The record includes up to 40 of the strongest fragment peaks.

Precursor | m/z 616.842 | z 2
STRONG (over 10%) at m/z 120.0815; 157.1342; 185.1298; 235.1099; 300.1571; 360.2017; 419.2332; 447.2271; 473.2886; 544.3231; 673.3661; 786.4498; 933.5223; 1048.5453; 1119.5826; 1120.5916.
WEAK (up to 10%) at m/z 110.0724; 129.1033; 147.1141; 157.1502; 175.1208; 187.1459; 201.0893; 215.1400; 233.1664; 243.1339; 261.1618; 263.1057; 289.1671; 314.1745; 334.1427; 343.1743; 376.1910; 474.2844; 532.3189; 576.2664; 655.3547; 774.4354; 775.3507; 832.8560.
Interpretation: LADFLEALANR (99%)
Mods: none
Explained intensity: 91%
Backbone bonds with an ion: 10 of 10
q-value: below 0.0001
Neutral mass: 1231.669 Da
Order taken from the database: none
Matched peaks: {"175.1208": "y1+ +R", "289.1671": "y2+ +N", "360.2017": "y3+ +A", "473.2886": "y4+ +L", "544.3231": "y5+ +A", "673.3661": "y6+ +E", "786.4498": "y7+ +L", "933.5223": "y8+ +F", "1048.5453": "y9+ +D", "1119.5826": "y10+ +A", "185.1298": "b2+ +LA", "300.1571": "b3+ +D", "447.2271": "b4+ +F", "343.1743": "y3-NH3+", "655.3547": "y6-H2O+", "157.1342": "a2+", "419.2332": "a4+", "201.0893": "internal EA", "215.1400": "internal LE-CO", "233.1664": "internal FL-CO", "235.1099": "internal DF-CO", "243.1339": "internal LE", "261.1618": "internal FL", "263.1057": "internal DF", "314.1745": "internal LEA", "334.1427": "internal ADF", "376.1910": "internal DFL", "120.0815": "immonium F", "1120.5916": "y10+ M+1"}

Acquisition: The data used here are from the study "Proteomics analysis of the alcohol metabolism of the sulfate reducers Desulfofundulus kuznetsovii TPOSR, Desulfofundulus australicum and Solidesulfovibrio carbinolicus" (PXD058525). Label-free proteomics of sulfate-reducing bacteria grown on different alcohols as electron donors, with lactate as a non-alcohol control, to identify the alcohol dehydrogenases and aldehyde oxidoreductases used. Desulfofundulus kuznetsovii TPOSR was grown on methanol, ethanol, propanediols, butanol, pentanol and heptanol, with and without cobalt and vitamin B12. Desulfofundulus australicum and Solidesulfovibrio carbinolicus were grown on methanol, ethanol and lactate, in biological triplicates. Recorded for this sample: material: cells; genotype: wild type; treatment: electron donor: methanol; dose: 20 mM; medium: sulfate basal medium with cobalt and vitamin B12; time: mid-exponential phase. Peptides were produced with trypsin as the protease. Mass spectrometer: Orbitrap Exploris 480. Fragmentation method: HCD.